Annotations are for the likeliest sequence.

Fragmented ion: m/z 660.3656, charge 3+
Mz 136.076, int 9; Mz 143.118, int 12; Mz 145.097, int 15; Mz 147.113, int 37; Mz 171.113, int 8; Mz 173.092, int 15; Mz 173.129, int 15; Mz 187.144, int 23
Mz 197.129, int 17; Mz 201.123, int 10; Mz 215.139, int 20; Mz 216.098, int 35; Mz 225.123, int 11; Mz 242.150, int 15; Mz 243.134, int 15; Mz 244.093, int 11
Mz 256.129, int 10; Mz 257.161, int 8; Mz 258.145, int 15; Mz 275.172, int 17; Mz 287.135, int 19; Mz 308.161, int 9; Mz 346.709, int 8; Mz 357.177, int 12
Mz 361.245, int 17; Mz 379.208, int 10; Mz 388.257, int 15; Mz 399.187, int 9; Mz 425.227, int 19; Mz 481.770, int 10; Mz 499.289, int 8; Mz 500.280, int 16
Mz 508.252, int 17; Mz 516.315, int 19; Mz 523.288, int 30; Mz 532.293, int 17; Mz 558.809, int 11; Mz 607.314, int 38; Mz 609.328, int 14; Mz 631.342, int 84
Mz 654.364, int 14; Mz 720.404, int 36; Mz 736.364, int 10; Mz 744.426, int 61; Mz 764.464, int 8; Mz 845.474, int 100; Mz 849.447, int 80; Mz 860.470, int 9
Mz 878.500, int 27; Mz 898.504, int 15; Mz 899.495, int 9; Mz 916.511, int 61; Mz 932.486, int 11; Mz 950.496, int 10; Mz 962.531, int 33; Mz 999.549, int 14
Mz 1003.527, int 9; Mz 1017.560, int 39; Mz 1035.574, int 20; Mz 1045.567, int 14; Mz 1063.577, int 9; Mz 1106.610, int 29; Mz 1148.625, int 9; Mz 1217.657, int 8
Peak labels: 147.113 y1+, 275.172 y2+, 388.257 y3+, 516.315 y4+, 631.342 y5+, 744.426 y6+, 845.474 y7+, 916.511 y8+, 1017.560 y9+, 242.150 b2+, 379.208 b3+, 508.252 b4+, 607.314 b5+, 720.404 b6+, 849.447 b7+, 425.227 b7++, 962.531 b8+, 481.770 b8++, 1063.577 b9+, 532.293 b9++, 257.161 y2-H2O+, 258.145 y2-NH3+, 499.289 y4-NH3+, 898.504 y8-H2O+, 999.549 y9-H2O+, 500.280 y9-H2O++, 860.470 y15-H2O++, 225.123 b2-NH3+, 1045.567 b9-H2O+, 523.288 b9-H2O++, 558.809 b10-H2O++, 1217.657 b11-H2O+, 609.328 b11-H2O++, 654.364 precursor-H2O+++, 145.097 int. TA-CO, 173.092 int. TA, 187.144 int. LT-CO, 197.129 int. LT-H2O, 215.139 int. LT, 216.098 int. DQ-CO, 243.134 int. IE, 244.093 int. DQ, 357.177 int. IDQ
Top candidate: LQHEVIELTATIDQLQK
Posterior probability: 99%
Alternative assignments: n/a
Calculated mass: 1978.0735 Da
Intensity explained: 80%
Bonds covered: 15 of 16
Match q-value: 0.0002
Protein: Paramyosin (WBGene00113196, A0A2A6BN72)
Taxon: Pristionchus pacificus

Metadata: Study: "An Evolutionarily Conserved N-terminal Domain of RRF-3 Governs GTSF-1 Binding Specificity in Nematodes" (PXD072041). Species in the dataset: Caenorhabditis briggsae and Pristionchus pacificus. Recorded for this sample: material: whole animals (gravid adults); genotype: wild type; treatment: IgG control (rabbit IgG); time: adult; extract: immunoprecipitation. The peptides come from proteins digested with trypsin. The instrument was Q Exactive Plus, and the fragmentation method was HCD.